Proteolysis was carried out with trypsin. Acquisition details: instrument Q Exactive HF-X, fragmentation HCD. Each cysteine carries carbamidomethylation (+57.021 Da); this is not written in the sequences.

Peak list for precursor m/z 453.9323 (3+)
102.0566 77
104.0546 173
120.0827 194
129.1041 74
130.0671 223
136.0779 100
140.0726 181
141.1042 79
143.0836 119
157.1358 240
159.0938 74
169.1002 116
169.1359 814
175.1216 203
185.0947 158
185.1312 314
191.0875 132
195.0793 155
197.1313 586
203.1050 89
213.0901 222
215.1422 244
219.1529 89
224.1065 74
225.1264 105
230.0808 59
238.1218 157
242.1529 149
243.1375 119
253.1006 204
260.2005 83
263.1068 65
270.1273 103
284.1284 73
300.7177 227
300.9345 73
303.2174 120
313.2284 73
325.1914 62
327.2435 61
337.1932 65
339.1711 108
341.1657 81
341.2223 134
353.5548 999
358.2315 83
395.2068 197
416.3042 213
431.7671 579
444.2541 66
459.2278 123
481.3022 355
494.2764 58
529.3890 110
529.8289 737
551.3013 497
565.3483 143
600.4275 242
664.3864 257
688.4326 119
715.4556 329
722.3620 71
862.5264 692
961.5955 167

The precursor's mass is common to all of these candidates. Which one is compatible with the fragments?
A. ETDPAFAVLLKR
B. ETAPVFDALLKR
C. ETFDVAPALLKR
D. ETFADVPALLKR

Option B, ETAPVFDALLKR. The b and y ion matches total 5 for A, 14 for B, 7 for C and 7 for D.

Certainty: 0.99
Labelled peaks: a1 = 102.06, imm F = 120.08, y1 = 175.12, a2 = 203.11, b2-H2O = 213.09, b3-H2O = 284.13, y5^2 = 300.72, y2 = 303.22, y9^3 = 353.55, y6^2 = 358.23, y3 = 416.30, y7^2 = 431.77, internal PVFD = 459.23, y8^2 = 481.30, y4 = 529.39, y9^2 = 529.83, y10^2 = 565.35, y5 = 600.43, y6 = 715.46, y7 = 862.53, y8 = 961.60